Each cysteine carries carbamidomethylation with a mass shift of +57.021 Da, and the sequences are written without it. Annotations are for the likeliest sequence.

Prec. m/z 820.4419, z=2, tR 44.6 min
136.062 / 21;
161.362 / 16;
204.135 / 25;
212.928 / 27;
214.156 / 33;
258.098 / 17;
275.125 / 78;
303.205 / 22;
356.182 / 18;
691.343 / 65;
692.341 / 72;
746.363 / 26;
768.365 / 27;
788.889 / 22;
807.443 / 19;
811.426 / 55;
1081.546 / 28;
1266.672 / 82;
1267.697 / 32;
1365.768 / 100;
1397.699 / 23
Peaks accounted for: 1266.672: y11; 1365.768: y12 +V; 275.125: b2 +HH; 356.182: b3-H2O; 811.426: prec-H2O²⁺
Assignment: HHVNIFYTAPTALR
Estimated probability: 0.60
Measured neutral mass: 1638.869 Da

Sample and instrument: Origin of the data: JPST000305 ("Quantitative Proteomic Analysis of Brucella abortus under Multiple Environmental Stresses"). Origin (species): Brucella abortus. Experimental condition: strain: 104-M; material: cells. Peptides were produced with trypsin as the protease. Recorded on Q Exactive.